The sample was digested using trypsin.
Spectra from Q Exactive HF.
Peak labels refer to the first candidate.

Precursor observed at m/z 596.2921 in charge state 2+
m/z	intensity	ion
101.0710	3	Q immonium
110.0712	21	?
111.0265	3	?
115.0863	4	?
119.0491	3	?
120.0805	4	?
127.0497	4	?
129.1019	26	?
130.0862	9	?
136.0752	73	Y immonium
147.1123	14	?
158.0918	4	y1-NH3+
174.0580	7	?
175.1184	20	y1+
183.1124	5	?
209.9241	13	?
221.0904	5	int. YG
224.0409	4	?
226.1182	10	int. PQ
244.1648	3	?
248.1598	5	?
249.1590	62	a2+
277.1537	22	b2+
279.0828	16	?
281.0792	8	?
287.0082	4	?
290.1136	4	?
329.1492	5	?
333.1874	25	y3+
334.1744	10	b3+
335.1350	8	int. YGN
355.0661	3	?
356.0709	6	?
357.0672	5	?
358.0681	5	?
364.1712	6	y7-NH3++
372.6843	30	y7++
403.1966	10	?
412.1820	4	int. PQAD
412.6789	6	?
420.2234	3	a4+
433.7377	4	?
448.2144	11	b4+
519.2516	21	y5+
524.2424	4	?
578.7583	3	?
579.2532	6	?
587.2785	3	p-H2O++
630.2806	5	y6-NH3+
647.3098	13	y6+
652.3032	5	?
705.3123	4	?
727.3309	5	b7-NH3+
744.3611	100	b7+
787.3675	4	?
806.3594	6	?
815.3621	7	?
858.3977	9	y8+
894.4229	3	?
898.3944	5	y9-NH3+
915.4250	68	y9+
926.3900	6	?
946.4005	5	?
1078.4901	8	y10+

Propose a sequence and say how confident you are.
{"LYGNPQADSAR": "very high, 99%"}

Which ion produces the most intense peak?
Peak m/z 744.3611 -> b7+: the first 7 residues (LYGNPQA), charge 1+.

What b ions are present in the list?
b2, b3, b4 and b7.

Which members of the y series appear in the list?
y1, y3, y5, y6, y7, y8, y9 and y10.

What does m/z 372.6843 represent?
You are looking at y7++ at m/z 372.6843, which corresponds to the last 7 residues (PQADSAR), charge 2+.